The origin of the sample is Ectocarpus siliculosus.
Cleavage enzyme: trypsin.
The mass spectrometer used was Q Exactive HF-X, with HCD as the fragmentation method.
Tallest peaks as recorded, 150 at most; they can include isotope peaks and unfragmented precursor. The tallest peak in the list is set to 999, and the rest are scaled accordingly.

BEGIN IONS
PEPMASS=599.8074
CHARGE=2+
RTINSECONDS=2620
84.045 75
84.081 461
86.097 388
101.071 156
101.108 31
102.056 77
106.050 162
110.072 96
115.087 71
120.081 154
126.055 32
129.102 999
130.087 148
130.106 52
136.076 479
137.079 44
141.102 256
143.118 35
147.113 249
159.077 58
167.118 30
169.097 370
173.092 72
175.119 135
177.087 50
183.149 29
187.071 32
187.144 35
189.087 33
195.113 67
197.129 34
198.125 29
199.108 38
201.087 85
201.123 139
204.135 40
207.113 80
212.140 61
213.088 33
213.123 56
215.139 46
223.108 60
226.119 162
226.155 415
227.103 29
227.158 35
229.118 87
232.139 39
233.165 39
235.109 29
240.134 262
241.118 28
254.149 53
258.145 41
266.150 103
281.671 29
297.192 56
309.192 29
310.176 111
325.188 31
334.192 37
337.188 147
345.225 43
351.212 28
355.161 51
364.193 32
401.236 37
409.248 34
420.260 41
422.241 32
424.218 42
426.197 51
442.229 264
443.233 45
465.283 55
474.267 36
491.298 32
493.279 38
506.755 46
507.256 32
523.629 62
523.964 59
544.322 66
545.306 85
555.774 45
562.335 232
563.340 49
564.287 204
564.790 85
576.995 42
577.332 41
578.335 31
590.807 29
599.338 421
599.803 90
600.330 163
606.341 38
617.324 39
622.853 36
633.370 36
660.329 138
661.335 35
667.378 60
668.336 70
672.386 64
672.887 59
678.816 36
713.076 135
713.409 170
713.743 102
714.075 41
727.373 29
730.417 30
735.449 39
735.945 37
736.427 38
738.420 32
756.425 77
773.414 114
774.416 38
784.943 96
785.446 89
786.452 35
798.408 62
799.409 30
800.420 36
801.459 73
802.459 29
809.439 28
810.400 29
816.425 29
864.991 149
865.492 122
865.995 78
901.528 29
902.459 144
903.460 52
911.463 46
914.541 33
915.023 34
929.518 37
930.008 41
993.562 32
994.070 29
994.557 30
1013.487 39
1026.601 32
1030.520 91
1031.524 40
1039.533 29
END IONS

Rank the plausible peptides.
APQEIDAELGR
Estimated probability: 0.99

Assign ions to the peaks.
immonium E-H2O = 84.045; immonium L/I = 86.097; immonium Q = 101.071; immonium E = 102.056; a2 = 141.102; b2 = 169.097; y1 = 175.119; y2 = 232.139; y3 = 345.225; int PQE = 355.161; b4 = 426.197; y4 = 474.267; y9-H2O^2+ = 506.755; y9-H2O^2+ 13C = 507.256; y5 = 545.306; y10-NH3^2+ = 555.774; y10^2+ = 564.287; y10^2+ 13C = 564.790; precursor-H2O^2+ = 590.807; precursor^2+ = 599.803; y6 = 660.329; y6 13C = 661.335; y7 = 773.414; y7 13C = 774.416; y8 = 902.459; y8 13C = 903.460; y9-NH3 = 1013.487; y9 = 1030.520; y9 13C = 1031.524

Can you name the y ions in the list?
y1, y2, y3, y4, y5, y6, y7, y8, y9 and y10.

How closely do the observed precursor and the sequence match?
That is an error of +1.1 ppm, since the calculated m/z is 599.8068.